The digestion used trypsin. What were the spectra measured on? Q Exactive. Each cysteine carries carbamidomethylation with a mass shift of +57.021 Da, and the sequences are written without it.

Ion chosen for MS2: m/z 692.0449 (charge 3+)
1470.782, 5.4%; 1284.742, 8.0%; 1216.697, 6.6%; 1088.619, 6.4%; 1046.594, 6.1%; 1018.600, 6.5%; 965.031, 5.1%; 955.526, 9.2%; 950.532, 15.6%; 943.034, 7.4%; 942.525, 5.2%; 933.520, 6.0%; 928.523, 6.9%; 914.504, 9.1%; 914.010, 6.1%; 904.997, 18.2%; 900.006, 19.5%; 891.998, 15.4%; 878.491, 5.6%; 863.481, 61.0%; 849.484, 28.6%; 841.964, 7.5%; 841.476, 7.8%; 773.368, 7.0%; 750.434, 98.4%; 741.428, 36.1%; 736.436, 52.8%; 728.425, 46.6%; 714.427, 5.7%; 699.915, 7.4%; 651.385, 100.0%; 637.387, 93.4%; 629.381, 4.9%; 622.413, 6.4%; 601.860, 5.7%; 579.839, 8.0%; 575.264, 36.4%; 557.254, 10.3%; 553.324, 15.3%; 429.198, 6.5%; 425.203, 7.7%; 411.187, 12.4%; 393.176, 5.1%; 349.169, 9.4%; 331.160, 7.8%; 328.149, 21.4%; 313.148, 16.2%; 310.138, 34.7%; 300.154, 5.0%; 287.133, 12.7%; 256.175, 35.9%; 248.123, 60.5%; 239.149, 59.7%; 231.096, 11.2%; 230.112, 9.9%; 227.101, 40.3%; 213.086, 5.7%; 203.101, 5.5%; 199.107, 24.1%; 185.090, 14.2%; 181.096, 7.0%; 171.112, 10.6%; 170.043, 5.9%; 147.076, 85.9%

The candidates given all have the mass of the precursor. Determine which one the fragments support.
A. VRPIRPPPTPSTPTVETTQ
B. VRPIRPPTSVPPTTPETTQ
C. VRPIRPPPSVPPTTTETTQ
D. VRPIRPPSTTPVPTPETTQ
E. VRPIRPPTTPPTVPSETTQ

D
Matches (b and y ions) = 7 for A, 10 for B, 7 for C, 13 for D and 8 for E.

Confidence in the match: very strong
Peak labels: 147.076 -> y1, 171.112 -> internal TP-CO, 181.096 -> internal TP-H2O, 185.090 -> internal PS, 199.107 -> internal TP, 203.101 -> internal TT, 227.101 -> internal PE, 230.112 -> y2-H2O, 231.096 -> y2-NH3, 239.149 -> b2-NH3, 248.123 -> y2, 256.175 -> b2, 300.154 -> internal TTP, 310.138 -> internal TPE-H2O, 328.149 -> internal TPE, 331.160 -> y3-H2O, 349.169 -> y3, 425.203 -> internal PTPE, 429.198 -> internal TPET, 553.324 -> b10²⁺, 557.254 -> y5-H2O, 575.264 -> y5, 622.413 -> b5, 651.385 -> b12²⁺, 699.915 -> b13²⁺, 741.428 -> b14-H2O²⁺, 750.434 -> b14²⁺, 773.368 -> y7, 863.481 -> b16²⁺, 904.997 -> b17-H2O²⁺, 914.010 -> b17²⁺, 914.504 -> b17²⁺ isotope, 955.526 -> b18-H2O²⁺, 1088.619 -> b10-NH3, 1284.742 -> b12-NH3